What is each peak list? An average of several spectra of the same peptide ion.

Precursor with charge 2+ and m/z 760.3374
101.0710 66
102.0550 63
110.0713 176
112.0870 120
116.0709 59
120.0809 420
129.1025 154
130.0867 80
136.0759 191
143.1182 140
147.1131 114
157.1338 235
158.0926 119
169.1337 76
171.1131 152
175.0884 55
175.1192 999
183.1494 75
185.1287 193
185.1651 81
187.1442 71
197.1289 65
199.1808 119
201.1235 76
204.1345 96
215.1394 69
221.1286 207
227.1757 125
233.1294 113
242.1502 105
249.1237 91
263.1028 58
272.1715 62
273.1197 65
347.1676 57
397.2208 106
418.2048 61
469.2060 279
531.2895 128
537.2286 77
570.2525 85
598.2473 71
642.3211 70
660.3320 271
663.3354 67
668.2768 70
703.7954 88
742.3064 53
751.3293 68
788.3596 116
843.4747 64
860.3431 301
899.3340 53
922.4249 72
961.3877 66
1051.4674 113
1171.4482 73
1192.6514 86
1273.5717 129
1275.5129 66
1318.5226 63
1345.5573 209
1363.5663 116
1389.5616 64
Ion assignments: 175.1192 = y1 | 347.1676 = y3 | 418.2048 = y4 | 531.2895 = y5 | 660.3320 = y6 | 922.4249 = y8 | 1051.4674 = y9 | 668.2768 = y11²⁺ | 703.7954 = y12²⁺ | 185.1287 = b2 | 469.2060 = b4 | 598.2473 = b5 | 860.3431 = b7 | 1345.5573 = b12 | 158.0926 = y1-NH3 | 273.1197 = y2-NH3 | 642.3211 = y6-H2O | 1171.4482 = y10-NH3 | 1318.5226 = y11-NH3 | 1389.5616 = y12-NH3 | 157.1338 = a2 | 570.2525 = a5 | 751.3293 = precursor-H2O²⁺ | 242.1502 = internal LAG | 263.1028 = internal FD | 102.0550 = Imm-E | 112.0870 = Imm-R-NH3 | 120.0809 = Imm-F
Assignment: LAFDEFDELAGDR and a sodium ion in place of a proton (+21.982 Da), position not fixed by the fragments (very high)

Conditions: The specimen is from Escherichia coli. Acquired with HCD fragmentation.